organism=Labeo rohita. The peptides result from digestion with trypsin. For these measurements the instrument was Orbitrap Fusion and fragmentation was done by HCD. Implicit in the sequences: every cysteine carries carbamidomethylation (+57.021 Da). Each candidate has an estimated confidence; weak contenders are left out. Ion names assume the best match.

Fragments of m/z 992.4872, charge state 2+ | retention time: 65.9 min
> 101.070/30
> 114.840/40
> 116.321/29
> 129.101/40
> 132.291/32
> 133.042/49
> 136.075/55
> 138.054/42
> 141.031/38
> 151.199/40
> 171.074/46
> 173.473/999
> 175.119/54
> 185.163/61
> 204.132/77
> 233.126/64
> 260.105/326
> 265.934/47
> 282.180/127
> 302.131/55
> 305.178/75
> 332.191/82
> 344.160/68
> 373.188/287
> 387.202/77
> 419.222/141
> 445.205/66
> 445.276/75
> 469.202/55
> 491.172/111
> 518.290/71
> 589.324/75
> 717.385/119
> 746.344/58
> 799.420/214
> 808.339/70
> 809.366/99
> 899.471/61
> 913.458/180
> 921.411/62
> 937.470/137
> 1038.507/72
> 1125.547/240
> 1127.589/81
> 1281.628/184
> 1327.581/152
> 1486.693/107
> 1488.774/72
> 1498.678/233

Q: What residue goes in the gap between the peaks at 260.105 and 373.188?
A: A residue mass of 113.084, that of leucine or isoleucine (L/I), matches the observed gap of 113.083.

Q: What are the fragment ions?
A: 204.13 -> y2 +GK, 305.18 -> y3 +T, 419.22 -> y4 +N, 518.29 -> y5 +V, 589.32 -> y6 +A, 717.39 -> y8 +GA, 937.47 -> y10 +GY, 1038.51 -> y11 +T, 1125.55 -> y12 +S, 1281.63 -> y14 +GV, 1498.68 -> y16 +GC, 260.11 -> b2 +VC, 373.19 -> b3 +L, 129.10 -> y1-H2O, 387.20 -> int(CLL), 133.04 -> imm(C(cam)), 136.08 -> imm(Y)

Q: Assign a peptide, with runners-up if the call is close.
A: VCLLGCGVSTGYGAAVNTGK
Confidence in the match: firm
Other possibilities: n/a